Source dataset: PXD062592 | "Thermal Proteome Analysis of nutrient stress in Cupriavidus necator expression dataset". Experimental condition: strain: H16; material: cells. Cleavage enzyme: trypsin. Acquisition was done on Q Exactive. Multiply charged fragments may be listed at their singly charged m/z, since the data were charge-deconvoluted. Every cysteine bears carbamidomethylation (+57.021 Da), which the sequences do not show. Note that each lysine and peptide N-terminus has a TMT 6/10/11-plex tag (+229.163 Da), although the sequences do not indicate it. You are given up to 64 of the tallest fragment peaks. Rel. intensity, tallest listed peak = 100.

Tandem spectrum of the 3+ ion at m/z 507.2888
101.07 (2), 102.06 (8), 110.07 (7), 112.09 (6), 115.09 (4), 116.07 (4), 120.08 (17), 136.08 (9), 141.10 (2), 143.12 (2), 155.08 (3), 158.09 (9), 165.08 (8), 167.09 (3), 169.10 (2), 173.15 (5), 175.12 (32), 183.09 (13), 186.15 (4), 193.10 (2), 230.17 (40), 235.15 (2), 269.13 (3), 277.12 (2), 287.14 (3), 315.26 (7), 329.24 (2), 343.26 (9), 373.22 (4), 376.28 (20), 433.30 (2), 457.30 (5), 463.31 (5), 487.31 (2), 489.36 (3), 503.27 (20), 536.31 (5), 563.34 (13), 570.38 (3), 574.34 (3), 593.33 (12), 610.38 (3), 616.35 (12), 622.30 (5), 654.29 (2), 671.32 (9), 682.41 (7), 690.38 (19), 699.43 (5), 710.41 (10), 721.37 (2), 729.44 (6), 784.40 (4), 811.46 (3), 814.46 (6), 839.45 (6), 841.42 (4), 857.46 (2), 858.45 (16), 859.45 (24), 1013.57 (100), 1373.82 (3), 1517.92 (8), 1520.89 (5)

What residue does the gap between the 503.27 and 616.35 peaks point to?
That is a gap of 113.08, so it matches leucine or isoleucine (L/I) (residue mass 113.08).

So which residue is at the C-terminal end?
Lysine (K)

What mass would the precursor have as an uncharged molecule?
Neutral mass = 3 × (m/z − 1.00728) = 1518.845 Da.

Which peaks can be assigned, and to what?
mz,ion
376.28,y1 +K
536.31,y2 +C
593.33,y3 +G
690.38,y4 +P
503.27,b3 +TGD
616.35,b4 +I
729.44,b5 +L
230.17,whole tag

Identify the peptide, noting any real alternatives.
TGDILTPGCK (confidence 99%)